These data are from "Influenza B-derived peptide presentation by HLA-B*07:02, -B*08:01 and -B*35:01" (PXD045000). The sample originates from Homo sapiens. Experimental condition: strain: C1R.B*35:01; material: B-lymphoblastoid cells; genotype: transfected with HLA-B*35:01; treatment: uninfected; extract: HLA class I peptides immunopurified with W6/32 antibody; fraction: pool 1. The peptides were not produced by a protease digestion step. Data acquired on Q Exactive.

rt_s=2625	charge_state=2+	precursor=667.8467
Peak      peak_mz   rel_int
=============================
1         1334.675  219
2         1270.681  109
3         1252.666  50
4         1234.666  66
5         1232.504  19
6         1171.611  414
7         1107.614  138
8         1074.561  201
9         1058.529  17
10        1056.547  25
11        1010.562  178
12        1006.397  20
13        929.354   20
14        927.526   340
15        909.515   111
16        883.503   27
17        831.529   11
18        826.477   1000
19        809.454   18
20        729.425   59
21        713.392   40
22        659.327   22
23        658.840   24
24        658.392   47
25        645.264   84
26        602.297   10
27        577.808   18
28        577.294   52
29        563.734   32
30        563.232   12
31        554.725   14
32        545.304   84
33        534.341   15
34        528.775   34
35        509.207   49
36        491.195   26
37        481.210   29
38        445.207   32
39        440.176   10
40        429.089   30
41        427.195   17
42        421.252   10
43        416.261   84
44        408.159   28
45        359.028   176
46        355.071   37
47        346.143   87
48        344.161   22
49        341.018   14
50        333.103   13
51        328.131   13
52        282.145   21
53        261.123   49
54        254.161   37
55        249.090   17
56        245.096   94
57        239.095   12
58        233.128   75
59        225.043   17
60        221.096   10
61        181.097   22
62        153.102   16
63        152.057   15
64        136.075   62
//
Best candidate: YPM[+15.9949]TPAIEQRL
Reliability: 99%
Competing matches: n/a
Formula: C59H95N15O18S
Matched intensity: 77%
Species: Homo sapiens
Measured neutral mass: 1333.679 Da
Residues whose order the peaks leave open: Q9-R10
Fragment annotation: 416.26 y3, 545.30 y4, 658.39 y5, 729.43 y6, 826.48 y7, 927.53 y8, 1074.56 y9, 1171.61 y10, 261.12 b2, 408.16 b3, 509.21 b4, 602.30 b10(2+), 809.45 y7-17, 909.52 y8-18, 1010.56 y9-64, 1056.55 y9-18, 528.78 y9-18(2+), 1107.61 y10-64, 344.16 b3-64, 445.21 b4-64, 491.20 b4-18, 233.13 a2, 481.21 a4, 658.84 precursor-18(2+), 659.33 precursor-17(2+), 1334.68 precursor, 221.10 internal M[+15.9949]T-28, 245.10 internal PM[+15.9949], 249.09 internal M[+15.9949]T, 328.13 internal PM[+15.9949]T-18, 346.14 internal PM[+15.9949]T, 136.08 immonium Y